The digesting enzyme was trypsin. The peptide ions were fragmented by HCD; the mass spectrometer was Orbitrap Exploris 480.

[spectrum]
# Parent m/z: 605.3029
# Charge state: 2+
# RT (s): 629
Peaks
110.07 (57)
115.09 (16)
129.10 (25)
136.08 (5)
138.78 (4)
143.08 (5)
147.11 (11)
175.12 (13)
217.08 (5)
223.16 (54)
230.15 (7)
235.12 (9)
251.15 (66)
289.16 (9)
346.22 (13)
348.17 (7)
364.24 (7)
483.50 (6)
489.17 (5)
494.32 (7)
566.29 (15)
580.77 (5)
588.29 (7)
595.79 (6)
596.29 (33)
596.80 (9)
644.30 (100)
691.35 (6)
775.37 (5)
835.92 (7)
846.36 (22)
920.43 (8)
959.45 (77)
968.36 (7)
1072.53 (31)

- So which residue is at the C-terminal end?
  R, arginine.

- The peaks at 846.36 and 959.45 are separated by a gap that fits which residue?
  Gap of 113.09 observed, consistent with residue mass 113.08 for leucine or isoleucine (L/I).

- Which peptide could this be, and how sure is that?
  HLLSDPENER (very high, 99%)

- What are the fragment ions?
  110.07	imm. H
175.12	y1
223.16	a2
251.15	b2
346.22	b3-18
364.24	b3
566.29	b5
596.29	precursor-18^2+
644.30	y5
846.36	y7
959.45	y8
1072.53	y9

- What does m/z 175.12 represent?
  The ion y1 gives the peak at m/z 175.12; it corresponds to the last residue (R), charge 1+.

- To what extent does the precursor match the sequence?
  We calculate m/z 605.2966, so the error is +10.5 ppm.

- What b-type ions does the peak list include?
  b2, b3 and b5.

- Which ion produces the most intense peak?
  At m/z 644.30: y5, corresponding to the last 5 residues (PENER), charge 1+.